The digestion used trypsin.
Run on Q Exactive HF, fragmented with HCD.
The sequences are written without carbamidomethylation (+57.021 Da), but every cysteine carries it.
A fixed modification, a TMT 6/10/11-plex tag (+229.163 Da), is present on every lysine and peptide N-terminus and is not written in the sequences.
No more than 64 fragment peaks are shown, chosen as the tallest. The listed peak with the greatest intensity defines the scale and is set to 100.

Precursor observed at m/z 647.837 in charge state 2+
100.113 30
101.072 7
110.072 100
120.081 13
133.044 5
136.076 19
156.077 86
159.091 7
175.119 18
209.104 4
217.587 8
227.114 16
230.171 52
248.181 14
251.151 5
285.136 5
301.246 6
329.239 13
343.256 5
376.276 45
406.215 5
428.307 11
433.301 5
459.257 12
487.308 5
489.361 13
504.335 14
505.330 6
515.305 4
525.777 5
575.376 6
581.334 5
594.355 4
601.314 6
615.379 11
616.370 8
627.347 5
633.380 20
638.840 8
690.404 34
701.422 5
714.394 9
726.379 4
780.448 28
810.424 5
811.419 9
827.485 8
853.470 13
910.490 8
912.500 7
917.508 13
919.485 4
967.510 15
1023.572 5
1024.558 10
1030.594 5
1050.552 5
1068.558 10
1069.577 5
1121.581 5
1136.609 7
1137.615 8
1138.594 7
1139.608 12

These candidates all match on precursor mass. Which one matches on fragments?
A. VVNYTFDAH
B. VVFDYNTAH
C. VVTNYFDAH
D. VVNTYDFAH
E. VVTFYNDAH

B. How many b and y ions match? 6 for A, 9 for B, 6 for C, 6 for D and 6 for E.

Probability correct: 0.99
Labelled peaks: 156.077 = y1, 227.114 = y2, 329.239 = b1, 428.307 = b2, 575.376 = b3, 690.404 = b4, 853.470 = b5, 967.510 = b6, 1068.558 = b7, 209.104 = y2-H2O, 1050.552 = b7-H2O, 1121.581 = b8-H2O, 301.246 = a1, 110.072 = imm. H, 120.081 = imm. F, 136.076 = imm. Y, 230.171 = intact tag